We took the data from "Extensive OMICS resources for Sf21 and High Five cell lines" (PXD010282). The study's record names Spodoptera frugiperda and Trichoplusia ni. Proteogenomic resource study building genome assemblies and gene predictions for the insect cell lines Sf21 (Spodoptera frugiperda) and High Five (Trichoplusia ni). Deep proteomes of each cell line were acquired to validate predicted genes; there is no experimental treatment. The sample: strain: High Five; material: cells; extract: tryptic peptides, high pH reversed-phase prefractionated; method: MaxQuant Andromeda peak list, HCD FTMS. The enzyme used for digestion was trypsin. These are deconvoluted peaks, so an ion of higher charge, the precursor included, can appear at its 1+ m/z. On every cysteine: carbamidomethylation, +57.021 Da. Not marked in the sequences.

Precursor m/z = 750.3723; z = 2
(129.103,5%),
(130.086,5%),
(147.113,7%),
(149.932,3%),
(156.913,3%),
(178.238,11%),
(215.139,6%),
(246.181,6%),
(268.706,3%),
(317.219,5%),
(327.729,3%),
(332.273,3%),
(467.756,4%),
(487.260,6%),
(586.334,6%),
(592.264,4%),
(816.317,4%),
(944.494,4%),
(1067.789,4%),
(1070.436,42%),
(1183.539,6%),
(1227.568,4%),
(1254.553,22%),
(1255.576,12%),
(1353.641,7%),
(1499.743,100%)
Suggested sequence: FYRETDEELAVK, good, 90%
Calculated monoisotopic mass: 1498.7304 Da
Mass error: -0.2 ppm
Share of listed intensity explained: 73%
From protein: Guanine nucleotide-binding protein-like 1 (LOC113508902, A0A7E5X570)
Protein positions: 64-75
Protein's organism: Trichoplusia ni
Measured neutral mass: 1498.730 Da
Fragment ions:
m/z 129.103: y1-H2O
m/z 130.086: y1-NH3
m/z 147.113: y1
m/z 246.181: y2
m/z 317.219: y3
m/z 592.264: b9++
m/z 1070.436: b8
m/z 1183.539: b9
m/z 1254.553: b10
m/z 1353.641: b11
m/z 1499.743: prec